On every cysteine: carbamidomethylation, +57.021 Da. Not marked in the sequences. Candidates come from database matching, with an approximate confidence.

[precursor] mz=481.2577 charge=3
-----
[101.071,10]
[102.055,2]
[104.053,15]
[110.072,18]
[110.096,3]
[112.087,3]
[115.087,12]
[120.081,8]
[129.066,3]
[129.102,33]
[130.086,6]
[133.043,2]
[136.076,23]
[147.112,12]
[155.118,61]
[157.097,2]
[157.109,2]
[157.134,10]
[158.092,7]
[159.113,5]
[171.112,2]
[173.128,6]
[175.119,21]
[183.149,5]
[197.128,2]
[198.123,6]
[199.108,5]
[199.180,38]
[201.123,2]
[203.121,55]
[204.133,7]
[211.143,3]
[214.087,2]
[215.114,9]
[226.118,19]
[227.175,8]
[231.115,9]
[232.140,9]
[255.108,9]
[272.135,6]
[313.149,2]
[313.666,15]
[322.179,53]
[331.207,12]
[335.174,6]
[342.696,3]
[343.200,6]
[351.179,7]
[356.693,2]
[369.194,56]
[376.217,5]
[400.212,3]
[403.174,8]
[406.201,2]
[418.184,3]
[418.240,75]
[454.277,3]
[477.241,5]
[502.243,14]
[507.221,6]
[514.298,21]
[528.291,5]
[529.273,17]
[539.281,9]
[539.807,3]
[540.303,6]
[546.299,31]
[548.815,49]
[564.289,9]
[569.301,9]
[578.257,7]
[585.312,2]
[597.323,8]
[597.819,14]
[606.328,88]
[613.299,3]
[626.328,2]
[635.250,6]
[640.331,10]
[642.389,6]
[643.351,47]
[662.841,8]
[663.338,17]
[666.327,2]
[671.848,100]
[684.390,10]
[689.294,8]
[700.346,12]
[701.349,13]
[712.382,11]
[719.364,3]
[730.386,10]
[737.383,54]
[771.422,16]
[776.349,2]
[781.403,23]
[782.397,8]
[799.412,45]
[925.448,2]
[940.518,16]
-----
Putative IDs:
1. VMDRPLSPQSVGR [99%]
Elemental formula: C60H104N20O19S | Monoisotopic mass: 1440.7507 Da | Error: +0.4 ppm | Matched intensity: 64% | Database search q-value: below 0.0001 | Species: Nezara viridula | Neutral mass: 1440.751 Da | Order not shown by the fragments: P5-L6
Peak assignments: Imm-Q = 101.071 | Imm-M = 104.053 | Imm-R-NH3 = 112.087 | int VG-CO = 129.102 | int VG = 157.097 | y1-H2O = 157.109 | y1-NH3 = 158.092 | int LS-CO = 173.128 | y1 = 175.119 | int PL-CO = 183.149 | int PQ-CO = 198.123 | int LS = 201.123 | a2 = 203.121 | int PL = 211.143 | y2-NH3 = 215.114 | int PQ = 226.118 | b2 = 231.115 | y2 = 232.140 | int DR = 272.135 | int SPQ = 313.149 | y6-NH3^2 = 313.666 | y6^2 = 322.179 | y3 = 331.207 | b6^2 = 356.693 | b7^2 = 400.212 | int MDR = 403.174 | y4 = 418.240 | int RPLS = 454.277 | b4 = 502.243 | y5-H2O = 528.291 | y5-NH3 = 529.273 | y10-H2O^2 = 539.807 | y10-NH3^2 = 540.303 | y5 = 546.299 | y10^2 = 548.815 | y11-H2O^2 = 597.323 | y11-NH3^2 = 597.819 | y11^2 = 606.328 | y6-NH3 = 626.328 | y6 = 643.351 | y12-H2O^2 = 662.841 | y12-NH3^2 = 663.338 | y12^2 = 671.848 | a6 = 684.390 | b6 = 712.382 | y7 = 730.386 | a7 = 771.422 | b7-H2O = 781.403 | b7 = 799.412 | y9 = 940.518

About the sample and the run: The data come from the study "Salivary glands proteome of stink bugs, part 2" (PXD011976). Organism(s): Nezara viridula. The sample: material: salivary glands; sex and stage: mature female; extract: soluble protein extract, trypsin digest. Proteolysis: trypsin. Acquisition was done on Q Exactive Plus.